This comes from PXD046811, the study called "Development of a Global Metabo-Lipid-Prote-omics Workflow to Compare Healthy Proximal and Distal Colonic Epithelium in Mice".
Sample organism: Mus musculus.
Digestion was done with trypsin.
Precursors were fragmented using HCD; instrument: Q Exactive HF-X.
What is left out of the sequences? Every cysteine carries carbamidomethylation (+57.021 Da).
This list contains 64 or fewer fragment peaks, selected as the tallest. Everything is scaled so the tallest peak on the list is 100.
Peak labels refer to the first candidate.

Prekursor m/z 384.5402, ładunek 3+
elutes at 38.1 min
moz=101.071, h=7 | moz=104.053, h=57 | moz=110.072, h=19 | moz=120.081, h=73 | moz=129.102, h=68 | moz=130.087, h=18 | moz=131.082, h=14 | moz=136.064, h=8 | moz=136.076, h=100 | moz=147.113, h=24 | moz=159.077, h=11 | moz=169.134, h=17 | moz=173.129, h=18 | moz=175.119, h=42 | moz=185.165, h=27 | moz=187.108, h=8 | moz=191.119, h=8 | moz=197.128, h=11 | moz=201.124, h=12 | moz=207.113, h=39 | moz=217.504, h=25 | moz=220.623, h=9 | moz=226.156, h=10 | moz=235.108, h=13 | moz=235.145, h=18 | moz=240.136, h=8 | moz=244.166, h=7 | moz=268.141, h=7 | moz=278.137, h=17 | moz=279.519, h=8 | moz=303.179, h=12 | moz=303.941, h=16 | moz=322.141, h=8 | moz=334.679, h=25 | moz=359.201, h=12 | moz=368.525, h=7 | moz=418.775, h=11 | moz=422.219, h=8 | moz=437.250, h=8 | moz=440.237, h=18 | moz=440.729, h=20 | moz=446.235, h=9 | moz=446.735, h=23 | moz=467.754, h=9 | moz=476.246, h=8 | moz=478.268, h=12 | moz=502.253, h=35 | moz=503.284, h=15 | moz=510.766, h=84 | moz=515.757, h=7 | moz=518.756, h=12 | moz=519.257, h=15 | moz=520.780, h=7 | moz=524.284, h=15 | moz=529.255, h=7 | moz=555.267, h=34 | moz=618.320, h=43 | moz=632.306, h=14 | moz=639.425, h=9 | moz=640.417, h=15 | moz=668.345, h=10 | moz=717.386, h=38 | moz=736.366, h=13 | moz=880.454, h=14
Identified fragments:
ion	m/z
y1+	175.119
y4+	503.284
y5+	618.320
y6+	717.386
y6++	359.201
y7+	880.454
y7++	440.729
y8++	476.246
b2+	201.124
y9-H2O++	510.766
a2+	173.129
a3+	244.166
SAY internal	322.141
imm(Y)	136.076
ID: LSAYVDEAKR
Chance of being right: 99%
Mods: none
Elemental formula: C50H82N14O17
Mass error: +0.5 ppm
Explained intensity: 32%
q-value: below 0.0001
Organism: Mus musculus
Precursor neutral mass: 1150.599 Da
Order taken from the database: L1-S2, E7-K9